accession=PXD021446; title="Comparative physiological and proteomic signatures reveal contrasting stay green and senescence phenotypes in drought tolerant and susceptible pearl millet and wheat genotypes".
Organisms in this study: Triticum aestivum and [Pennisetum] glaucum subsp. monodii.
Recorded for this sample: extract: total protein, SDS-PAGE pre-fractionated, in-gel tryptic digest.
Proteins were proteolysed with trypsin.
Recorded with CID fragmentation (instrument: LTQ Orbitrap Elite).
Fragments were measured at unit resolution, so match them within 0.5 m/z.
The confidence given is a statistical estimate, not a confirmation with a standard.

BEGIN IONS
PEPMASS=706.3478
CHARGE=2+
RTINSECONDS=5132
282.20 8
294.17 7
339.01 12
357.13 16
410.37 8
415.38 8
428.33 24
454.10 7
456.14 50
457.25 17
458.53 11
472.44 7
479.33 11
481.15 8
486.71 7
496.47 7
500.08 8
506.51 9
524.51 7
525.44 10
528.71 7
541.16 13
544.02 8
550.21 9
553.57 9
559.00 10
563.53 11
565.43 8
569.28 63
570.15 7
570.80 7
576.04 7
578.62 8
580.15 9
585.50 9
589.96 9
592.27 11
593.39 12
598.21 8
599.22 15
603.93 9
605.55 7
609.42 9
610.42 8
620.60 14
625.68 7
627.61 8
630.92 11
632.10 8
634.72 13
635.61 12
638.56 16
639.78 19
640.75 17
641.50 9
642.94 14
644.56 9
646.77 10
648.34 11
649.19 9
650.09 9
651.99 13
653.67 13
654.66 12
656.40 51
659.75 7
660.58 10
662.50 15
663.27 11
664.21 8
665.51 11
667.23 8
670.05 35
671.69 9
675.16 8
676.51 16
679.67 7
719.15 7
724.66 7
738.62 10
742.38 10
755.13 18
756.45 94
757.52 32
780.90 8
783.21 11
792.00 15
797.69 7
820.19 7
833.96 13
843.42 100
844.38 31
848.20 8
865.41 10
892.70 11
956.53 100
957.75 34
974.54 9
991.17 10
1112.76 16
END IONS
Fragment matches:
mz,ion
756.45,y6
843.42,y7 +S
956.53,y8 +L
357.13,b4
456.14,b5 +V
569.28,b6 +L
656.40,b7 +S
282.20,b3-H2O
428.33,a5
457.25,b5 13C
570.15,b6 13C
757.52,y6 13C
844.38,y7 13C
Top candidate: DPSGVLSPYSFSR (prob. 0.99)
Modifications: none
Molecular formula: C63H94N16O21
Monoisotopic mass: 1410.6779 Da
Precursor error: +2.2 ppm
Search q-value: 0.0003
Protein match: cinnamyl-alcohol dehydrogenase (LOC123103751, A0A3B6KIP0)
Position in protein: 14-26